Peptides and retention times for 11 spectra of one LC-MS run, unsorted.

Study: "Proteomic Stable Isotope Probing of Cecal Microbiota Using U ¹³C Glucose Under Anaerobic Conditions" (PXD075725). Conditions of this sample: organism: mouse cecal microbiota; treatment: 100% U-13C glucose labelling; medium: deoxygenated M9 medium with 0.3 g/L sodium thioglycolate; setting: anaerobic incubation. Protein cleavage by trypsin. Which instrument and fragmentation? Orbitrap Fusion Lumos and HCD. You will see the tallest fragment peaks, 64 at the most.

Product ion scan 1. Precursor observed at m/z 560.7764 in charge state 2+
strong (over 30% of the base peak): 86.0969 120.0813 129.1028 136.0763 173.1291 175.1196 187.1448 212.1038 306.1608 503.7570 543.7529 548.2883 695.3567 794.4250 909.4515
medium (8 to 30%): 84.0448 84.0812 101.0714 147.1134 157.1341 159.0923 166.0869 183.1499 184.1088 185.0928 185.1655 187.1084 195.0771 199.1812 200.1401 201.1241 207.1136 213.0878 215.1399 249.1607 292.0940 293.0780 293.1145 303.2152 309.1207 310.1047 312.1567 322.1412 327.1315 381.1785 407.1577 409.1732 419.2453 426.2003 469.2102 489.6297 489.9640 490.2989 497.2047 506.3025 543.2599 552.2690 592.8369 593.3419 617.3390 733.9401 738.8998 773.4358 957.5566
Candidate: NPDVFEIMR (99%)
Explained peaks:
175.1196 → y1
306.1608 → y2
419.2453 → y3
548.2883 → y4
695.3567 → y5
794.4250 → y6
909.4515 → y7
503.7570 → y8^2
212.1038 → b2
327.1315 → b3
426.2003 → b4
195.0771 → b2-NH3
309.1207 → b3-H2O
310.1047 → b3-NH3
409.1732 → b4-NH3
184.1088 → a2
552.2690 → precursor-NH3^2
185.0928 → internal PD-CO
213.0878 → internal PD
312.1567 → internal PDV
84.0448 → imm(E-H2O)
86.0969 → imm(L/I)
120.0813 → imm(F)
Elution time: 51.6 minutes

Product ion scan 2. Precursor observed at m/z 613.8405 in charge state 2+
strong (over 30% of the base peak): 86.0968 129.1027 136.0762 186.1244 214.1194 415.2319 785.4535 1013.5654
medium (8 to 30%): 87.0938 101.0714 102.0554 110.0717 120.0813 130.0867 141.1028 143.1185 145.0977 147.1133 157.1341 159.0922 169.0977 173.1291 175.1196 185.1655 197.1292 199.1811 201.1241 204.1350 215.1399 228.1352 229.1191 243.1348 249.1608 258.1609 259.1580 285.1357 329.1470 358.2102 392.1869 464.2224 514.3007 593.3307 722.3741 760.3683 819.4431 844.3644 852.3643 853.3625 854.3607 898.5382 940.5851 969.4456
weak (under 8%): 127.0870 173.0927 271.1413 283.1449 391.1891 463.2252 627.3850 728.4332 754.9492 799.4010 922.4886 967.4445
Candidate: NVDLGTLVGPGGK (99%)
Explained peaks:
147.1133 → y1
204.1350 → y2
358.2102 → y4
415.2319 → y5
514.3007 → y6
627.3850 → y7
728.4332 → y8
785.4535 → y9
898.5382 → y10
1013.5654 → y11
214.1194 → b2
329.1470 → b3
129.1027 → y1-H2O
130.0867 → y1-NH3
186.1244 → a2
197.1292 → internal TL-H2O
201.1241 → internal DL-CO
215.1399 → internal TL
229.1191 → internal DL
86.0968 → imm(L/I)
Elution time: 41.4 minutes

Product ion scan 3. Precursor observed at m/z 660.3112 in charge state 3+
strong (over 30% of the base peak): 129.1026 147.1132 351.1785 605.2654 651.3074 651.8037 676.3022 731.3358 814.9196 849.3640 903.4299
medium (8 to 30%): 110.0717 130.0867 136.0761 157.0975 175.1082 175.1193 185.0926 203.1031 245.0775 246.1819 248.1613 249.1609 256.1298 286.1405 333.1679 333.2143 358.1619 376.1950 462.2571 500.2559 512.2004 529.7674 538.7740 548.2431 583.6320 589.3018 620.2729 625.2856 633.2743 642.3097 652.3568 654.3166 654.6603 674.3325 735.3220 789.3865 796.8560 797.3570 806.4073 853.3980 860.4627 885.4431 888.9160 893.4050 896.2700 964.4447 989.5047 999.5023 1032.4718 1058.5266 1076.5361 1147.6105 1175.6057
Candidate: TTAIMPVHC[Carbamidomethyl]YGKPC[Carbamidomethyl]DTK (99%)
Explained peaks:
147.1132 → y1
248.1613 → y2
620.2729 → y5
633.2743 → y10^2
731.3358 → y12^2
796.8560 → y13^2
853.3980 → y14^2
888.9160 → y15^2
203.1031 → b2
129.1026 → y1-H2O
130.0867 → y1-NH3
185.0926 → b2-H2O
256.1298 → b3-H2O
500.2559 → b5-H2O
175.1082 → a2
110.0717 → imm(H)
136.0761 → imm(Y)
797.3570 → y13^2 13C
Elution time: 16.3 minutes

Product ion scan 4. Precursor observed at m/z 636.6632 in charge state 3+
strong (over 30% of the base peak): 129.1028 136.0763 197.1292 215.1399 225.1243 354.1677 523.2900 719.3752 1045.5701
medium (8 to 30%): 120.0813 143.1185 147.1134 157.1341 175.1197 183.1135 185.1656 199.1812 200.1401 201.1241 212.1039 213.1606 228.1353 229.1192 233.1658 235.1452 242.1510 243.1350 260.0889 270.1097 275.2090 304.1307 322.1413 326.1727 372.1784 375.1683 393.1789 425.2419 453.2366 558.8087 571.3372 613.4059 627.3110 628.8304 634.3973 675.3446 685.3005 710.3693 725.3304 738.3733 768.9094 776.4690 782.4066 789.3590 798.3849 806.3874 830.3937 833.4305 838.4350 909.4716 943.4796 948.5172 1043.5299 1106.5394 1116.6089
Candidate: ELEVYGTAPGDYPLQKK (99%)
Explained peaks:
147.1134 → y1
275.2090 → y2
613.4059 → y5
776.4690 → y6
948.5172 → y8
1045.5701 → y9
523.2900 → y9^2
1116.6089 → y10
558.8087 → y10^2
719.3752 → y13^2
768.9094 → y14^2
833.4305 → y15^2
243.1350 → b2
372.1784 → b3
129.1028 → y1-H2O
710.3693 → y13-H2O^2
225.1243 → b2-H2O
354.1677 → b3-H2O
453.2366 → b4-H2O
215.1399 → a2
201.1241 → internal EV-CO
229.1192 → internal EV
242.1510 → internal LQ
270.1097 → internal PGD
304.1307 → internal YGT-H2O
322.1413 → internal YGT
393.1789 → internal YGTA
136.0763 → imm(Y)
Elution time: 38.3 minutes

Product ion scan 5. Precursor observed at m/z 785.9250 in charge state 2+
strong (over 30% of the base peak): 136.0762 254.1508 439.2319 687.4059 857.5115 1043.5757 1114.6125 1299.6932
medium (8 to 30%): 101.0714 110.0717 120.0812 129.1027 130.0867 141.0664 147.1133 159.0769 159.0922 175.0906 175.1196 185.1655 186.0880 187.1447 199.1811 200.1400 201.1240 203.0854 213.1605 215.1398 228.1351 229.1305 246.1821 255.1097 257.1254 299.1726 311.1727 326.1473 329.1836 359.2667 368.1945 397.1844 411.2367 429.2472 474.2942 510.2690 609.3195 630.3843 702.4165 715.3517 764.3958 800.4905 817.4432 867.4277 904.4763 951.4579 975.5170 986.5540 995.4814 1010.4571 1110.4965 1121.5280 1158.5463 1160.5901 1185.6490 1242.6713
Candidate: GTIGGAAGEGLGGVDIVK (99%)
Explained peaks:
147.1133 → y1
246.1821 → y2
359.2667 → y3
474.2942 → y4
630.3843 → y6
687.4059 → y7
800.4905 → y8
857.5115 → y9
986.5540 → y10
1043.5757 → y11
1114.6125 → y12
1185.6490 → y13
1242.6713 → y14
1299.6932 → y15
159.0769 → b2
329.1836 → b4
129.1027 → y1-H2O
130.0867 → y1-NH3
141.0664 → b2-H2O
254.1508 → b3-H2O
311.1727 → b4-H2O
368.1945 → b5-H2O
439.2319 → b6-H2O
510.2690 → b7-H2O
185.1655 → internal IV-CO
186.0880 → internal GGA
187.1447 → internal TI-CO
213.1605 → internal IV
215.1398 → internal TI
228.1351 → internal IGG
257.1254 → internal GGAA
299.1726 → internal IGGA
Probably co-isolated: VMIHQPMGGIQGQASDIEITAR [z=3] - y1 175.1196, b5 609.3195, y6 702.4165, y7 817.4432, y8 904.4763, b9 951.4579, y9 975.5170, y11 1160.5901
Elution time: 46.3 minutes

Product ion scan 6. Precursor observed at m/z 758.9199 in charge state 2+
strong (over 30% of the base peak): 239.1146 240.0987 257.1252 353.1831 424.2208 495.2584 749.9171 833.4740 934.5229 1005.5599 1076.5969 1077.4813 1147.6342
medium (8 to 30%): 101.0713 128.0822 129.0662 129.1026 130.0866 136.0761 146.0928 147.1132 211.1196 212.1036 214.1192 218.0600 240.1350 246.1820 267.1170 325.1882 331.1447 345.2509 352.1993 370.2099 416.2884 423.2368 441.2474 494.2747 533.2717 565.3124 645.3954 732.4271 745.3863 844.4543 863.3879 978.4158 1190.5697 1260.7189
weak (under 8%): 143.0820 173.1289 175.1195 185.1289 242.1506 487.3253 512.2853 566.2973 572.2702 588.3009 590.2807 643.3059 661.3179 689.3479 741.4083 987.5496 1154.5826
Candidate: QQLAAATTSGTAAVVK (99%)
Explained peaks:
147.1132 → y1
246.1820 → y2
345.2509 → y3
416.2884 → y4
487.3253 → y5
645.3954 → y7
732.4271 → y8
833.4740 → y9
934.5229 → y10
1005.5599 → y11
1076.5969 → y12
1147.6342 → y13
1260.7189 → y14
257.1252 → b2
370.2099 → b3
441.2474 → b4
512.2853 → b5
129.1026 → y1-H2O
130.0866 → y1-NH3
987.5496 → y11-H2O
239.1146 → b2-H2O
240.0987 → b2-NH3
352.1993 → b3-H2O
353.1831 → b3-NH3
423.2368 → b4-H2O
424.2208 → b4-NH3
494.2747 → b5-H2O
495.2584 → b5-NH3
565.3124 → b6-H2O
566.2973 → b6-NH3
1154.5826 → b13-H2O
101.0713 → a1
749.9171 → precursor-H2O^2
143.0820 → internal AA
185.1289 → internal LA
214.1192 → internal AAA
242.1506 → internal QL
Elution time: 21.0 minutes

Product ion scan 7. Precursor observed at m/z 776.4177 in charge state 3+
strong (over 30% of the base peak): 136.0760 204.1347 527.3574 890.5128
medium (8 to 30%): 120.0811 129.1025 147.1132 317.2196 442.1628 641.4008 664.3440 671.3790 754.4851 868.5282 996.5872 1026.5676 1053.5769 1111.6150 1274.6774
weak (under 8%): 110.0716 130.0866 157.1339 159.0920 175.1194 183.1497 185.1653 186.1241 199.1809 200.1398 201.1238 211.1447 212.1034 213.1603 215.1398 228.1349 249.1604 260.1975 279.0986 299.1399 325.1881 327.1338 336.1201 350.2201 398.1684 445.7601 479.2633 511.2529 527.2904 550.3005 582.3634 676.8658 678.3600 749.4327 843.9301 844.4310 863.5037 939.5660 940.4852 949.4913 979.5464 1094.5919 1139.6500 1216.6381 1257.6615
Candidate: LVHEAGGLLYYDGANLNPLLGK (99%)
Explained peaks:
147.1132 → y1
204.1347 → y2
317.2196 → y3
527.3574 → y5
641.4008 → y6
754.4851 → y7
868.5282 → y8
939.5660 → y9
996.5872 → y10
1111.6150 → y11
1274.6774 → y12
213.1603 → b2
350.2201 → b3
479.2633 → b4
550.3005 → b5
664.3440 → b7
890.5128 → b9
445.7601 → b9^2
1053.5769 → b10
527.2904 → b10^2
1216.6381 → b11
843.9301 → b16^2
129.1025 → y1-H2O
130.0866 → y1-NH3
186.1241 → y2-H2O
1094.5919 → y11-NH3
1257.6615 → y12-NH3
185.1653 → a2
183.1497 → internal PL-CO
200.1398 → internal NL-CO
211.1447 → internal PL
212.1034 → internal NP
228.1349 → internal NL
279.0986 → internal YD
299.1399 → internal YY-CO
325.1881 → internal LNP
327.1338 → internal YY
336.1201 → internal YDG
442.1628 → internal YYD
110.0716 → imm(H)
136.0760 → imm(Y)
844.4310 → b16^2 13C
Elution time: 70.8 minutes

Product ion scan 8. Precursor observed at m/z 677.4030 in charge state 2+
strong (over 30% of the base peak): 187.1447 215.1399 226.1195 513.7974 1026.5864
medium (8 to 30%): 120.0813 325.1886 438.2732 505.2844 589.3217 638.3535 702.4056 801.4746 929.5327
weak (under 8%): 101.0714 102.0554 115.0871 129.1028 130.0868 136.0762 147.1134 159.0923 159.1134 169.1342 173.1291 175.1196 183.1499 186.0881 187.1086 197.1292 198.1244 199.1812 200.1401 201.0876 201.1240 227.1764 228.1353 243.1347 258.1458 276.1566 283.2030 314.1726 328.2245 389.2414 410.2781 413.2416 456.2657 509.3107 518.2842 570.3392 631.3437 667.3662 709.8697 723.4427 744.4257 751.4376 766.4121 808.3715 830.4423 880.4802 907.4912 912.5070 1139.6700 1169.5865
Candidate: TLIPQVIAELEK (99%)
Explained peaks:
147.1134 → y1
276.1566 → y2
389.2414 → y3
518.2842 → y4
589.3217 → y5
702.4056 → y6
801.4746 → y7
929.5327 → y8
1026.5864 → y9
513.7974 → y9^2
1139.6700 → y10
570.3392 → y10^2
215.1399 → b2
328.2245 → b3
129.1028 → y1-H2O
130.0868 → y1-NH3
258.1458 → y2-H2O
912.5070 → y8-NH3
456.2657 → y8-H2O^2
505.2844 → y9-NH3^2
197.1292 → b2-H2O
187.1447 → a2
198.1244 → internal PQ-CO
199.1812 → internal LI-CO
200.1401 → internal QV-CO
201.0876 → internal AE
226.1195 → internal PQ
227.1764 → internal LI
228.1353 → internal QV
243.1347 → internal EL
314.1726 → internal IAE
325.1886 → internal PQV
413.2416 → internal VIAE
438.2732 → internal IPQV
509.3107 → internal PQVIA
638.3535 → internal PQVIAE
101.0714 → imm(Q)
102.0554 → imm(E)
Elution time: 74.7 minutes

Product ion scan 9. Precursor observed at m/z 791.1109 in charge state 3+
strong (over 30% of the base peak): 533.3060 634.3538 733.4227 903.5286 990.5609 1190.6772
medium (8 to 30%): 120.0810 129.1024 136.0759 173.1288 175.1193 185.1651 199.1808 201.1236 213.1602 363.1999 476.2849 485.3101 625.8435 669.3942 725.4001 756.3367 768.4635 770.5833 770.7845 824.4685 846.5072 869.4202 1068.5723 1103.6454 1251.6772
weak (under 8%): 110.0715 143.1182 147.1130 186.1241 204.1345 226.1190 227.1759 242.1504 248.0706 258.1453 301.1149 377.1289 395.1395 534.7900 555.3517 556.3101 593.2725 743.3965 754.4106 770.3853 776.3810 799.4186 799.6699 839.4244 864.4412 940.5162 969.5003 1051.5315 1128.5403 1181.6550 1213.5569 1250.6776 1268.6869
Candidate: VIKDVNVGDQLSISGIVTGISTR (99%)
Explained peaks:
175.1193 → y1
363.1999 → y3
476.2849 → y4
533.3060 → y5
634.3538 → y6
733.4227 → y7
846.5072 → y8
903.5286 → y9
990.5609 → y10
1103.6454 → y11
1190.6772 → y12
213.1602 → b2
555.3517 → b5
669.3942 → b6
768.4635 → b7
940.5162 → b9
1068.5723 → b10
534.7900 → b10^2
1181.6550 → b11
1268.6869 → b12
1250.6776 → b12-H2O
625.8435 → b12-H2O^2
754.4106 → b15-H2O^2
185.1651 → a2
173.1288 → internal LS-CO
201.1236 → internal LS
242.1504 → internal QL
258.1453 → internal ISG
301.1149 → internal GDQ
1251.6772 → b12-H2O 13C
Elution time: 70.2 minutes

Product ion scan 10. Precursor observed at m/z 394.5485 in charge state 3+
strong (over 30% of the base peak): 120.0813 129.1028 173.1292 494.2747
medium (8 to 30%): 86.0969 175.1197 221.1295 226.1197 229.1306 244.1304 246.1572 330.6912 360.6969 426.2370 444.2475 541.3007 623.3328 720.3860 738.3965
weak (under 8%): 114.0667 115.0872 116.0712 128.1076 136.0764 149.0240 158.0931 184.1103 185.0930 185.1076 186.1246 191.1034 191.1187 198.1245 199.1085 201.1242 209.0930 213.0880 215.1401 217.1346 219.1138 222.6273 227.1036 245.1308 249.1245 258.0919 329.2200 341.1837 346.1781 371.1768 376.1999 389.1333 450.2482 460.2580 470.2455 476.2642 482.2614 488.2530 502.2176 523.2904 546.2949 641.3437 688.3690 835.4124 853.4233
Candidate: SIKDPFTFAR (99%)
Explained peaks:
175.1197 → y1
246.1572 → y2
494.2747 → y4
641.3437 → y5
738.3965 → y6
853.4233 → y7
201.1242 → b2
329.2200 → b3
444.2475 → b4
222.6273 → b4^2
541.3007 → b5
688.3690 → b6
158.0931 → y1-NH3
229.1306 → y2-NH3
376.1999 → y3-NH3
476.2642 → y4-H2O
623.3328 → y5-H2O
720.3860 → y6-H2O
360.6969 → y6-H2O^2
835.4124 → y7-H2O
482.2614 → y8-H2O^2
426.2370 → b4-H2O
523.2904 → b5-H2O
173.1292 → a2
185.0930 → internal DP-CO
191.1187 → internal FA-CO
213.0880 → internal DP
217.1346 → internal PF-CO
219.1138 → internal FA
221.1295 → internal FT-CO
244.1304 → internal KD
245.1308 → internal PF
249.1245 → internal FT
341.1837 → internal KDP
346.1781 → internal PFT
488.2530 → internal KDPF
86.0969 → imm(L/I)
120.0813 → imm(F)
Elution time: 38.5 minutes

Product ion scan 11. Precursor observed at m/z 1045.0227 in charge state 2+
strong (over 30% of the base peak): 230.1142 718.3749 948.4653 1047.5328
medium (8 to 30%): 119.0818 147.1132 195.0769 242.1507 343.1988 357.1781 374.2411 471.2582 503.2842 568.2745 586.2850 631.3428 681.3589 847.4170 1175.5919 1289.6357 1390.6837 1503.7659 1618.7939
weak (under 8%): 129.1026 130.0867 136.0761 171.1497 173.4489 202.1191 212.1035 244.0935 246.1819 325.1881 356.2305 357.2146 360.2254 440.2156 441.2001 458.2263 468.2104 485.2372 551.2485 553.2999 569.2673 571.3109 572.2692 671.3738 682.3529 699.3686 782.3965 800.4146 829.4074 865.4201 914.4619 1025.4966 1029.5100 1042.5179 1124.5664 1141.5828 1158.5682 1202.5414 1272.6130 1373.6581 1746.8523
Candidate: TQIQDLTNQVTESQEQVK (99%)
Explained peaks:
147.1132 → y1
246.1819 → y2
374.2411 → y3
503.2842 → y4
631.3428 → y5
718.3749 → y6
847.4170 → y7
948.4653 → y8
1047.5328 → y9
1175.5919 → y10
1289.6357 → y11
1390.6837 → y12
1503.7659 → y13
1618.7939 → y14
1746.8523 → y15
230.1142 → b2
343.1988 → b3
471.2582 → b4
586.2850 → b5
699.3686 → b6
800.4146 → b7
914.4619 → b8
1042.5179 → b9
1141.5828 → b10
129.1026 → y1-H2O
130.0867 → y1-NH3
356.2305 → y3-H2O
357.2146 → y3-NH3
829.4074 → y7-H2O
1158.5682 → y10-NH3
1272.6130 → y11-NH3
1373.6581 → y12-NH3
865.4201 → y15-NH3^2
212.1035 → b2-H2O
325.1881 → b3-H2O
568.2745 → b5-H2O
681.3589 → b6-H2O
1025.4966 → b9-NH3
1124.5664 → b10-NH3
202.1191 → a2
671.3738 → a6
242.1507 → internal QI
244.0935 → internal QD
357.1781 → internal IQD
458.2263 → internal QDLT
485.2372 → internal QIQD
Elution time: 46.2 minutes